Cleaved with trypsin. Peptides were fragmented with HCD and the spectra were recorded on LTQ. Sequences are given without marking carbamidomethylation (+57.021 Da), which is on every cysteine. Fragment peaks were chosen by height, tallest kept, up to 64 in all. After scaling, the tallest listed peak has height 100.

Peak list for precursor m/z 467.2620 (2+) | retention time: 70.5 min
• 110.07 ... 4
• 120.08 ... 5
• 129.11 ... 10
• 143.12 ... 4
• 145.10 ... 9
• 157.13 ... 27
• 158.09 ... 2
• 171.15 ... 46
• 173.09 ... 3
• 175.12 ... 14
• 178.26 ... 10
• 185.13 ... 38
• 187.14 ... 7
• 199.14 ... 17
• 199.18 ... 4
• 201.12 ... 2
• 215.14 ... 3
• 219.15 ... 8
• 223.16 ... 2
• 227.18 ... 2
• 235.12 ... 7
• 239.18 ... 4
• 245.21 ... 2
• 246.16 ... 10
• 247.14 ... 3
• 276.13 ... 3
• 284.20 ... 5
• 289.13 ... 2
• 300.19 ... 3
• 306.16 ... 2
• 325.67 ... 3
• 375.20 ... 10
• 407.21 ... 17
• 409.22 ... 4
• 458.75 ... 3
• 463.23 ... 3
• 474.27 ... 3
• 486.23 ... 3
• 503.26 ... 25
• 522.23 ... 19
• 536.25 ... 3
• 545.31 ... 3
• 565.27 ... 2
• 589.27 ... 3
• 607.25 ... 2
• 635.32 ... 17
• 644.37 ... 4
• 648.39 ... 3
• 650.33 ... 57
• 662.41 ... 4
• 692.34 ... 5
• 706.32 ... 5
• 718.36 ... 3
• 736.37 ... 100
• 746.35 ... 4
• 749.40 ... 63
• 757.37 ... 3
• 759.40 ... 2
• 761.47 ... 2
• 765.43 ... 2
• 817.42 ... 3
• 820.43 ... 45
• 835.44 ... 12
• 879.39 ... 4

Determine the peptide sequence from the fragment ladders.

For the precursor at m/z 467.2620 in charge state 2+, the neutral mass is 932.509 Da.

y series, read from the C-terminus, beginning at water plus a proton (19.018):
y1 175.12: +156.10 = R
y2 246.16: +71.04 = A
y3 375.20: +129.04 = E
y4 503.26: +128.06 = Q
y5 650.33: +147.07 = F
y6 749.40: +99.07 = V
y7 820.43: +71.03 = A
Final y -> MH+: 113.09 = L/I

b series, N-terminal residue first, counted from a proton (1.007):
b2 185.13: +184.12 = a gap, perhaps A + L/I
b3 284.20: +99.07 = V
b? 759.40: +475.20 = unidentified residues
Interval from the last b ion to the full peptide (MH+ less H2O): 156.11 = R

The matched peptide is IAVFQEAR, calculated mass 932.508 Da. Caveat: nothing in these steps tells L from I.

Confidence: 99%
Assignments:
749.40  y(6)
650.33  y(5)
820.43  y(7)
185.13  b(2)
157.13  a(2)
503.26  y(4)
175.12  y(1)
246.16  y(2)
375.20  y(3)
219.15  int VF-CO
120.08  immonium F
284.20  b(3)
325.67  y(5)(2+)
247.14  int VF
458.75  parent-NH3(2+)
276.13  int FQ
486.23  y(4)-NH3
158.09  y(1)-NH3
759.40  b(7)
Likely co-fragmented peptide: VVTLDTMR, 2+, precursor 467.76. Ions: b(2) 199.14, b(3) 300.19, y(2) 306.16, y(3) 407.21, y(4) 522.23, y(5) 635.32, y(6) 736.37, y(7) 835.44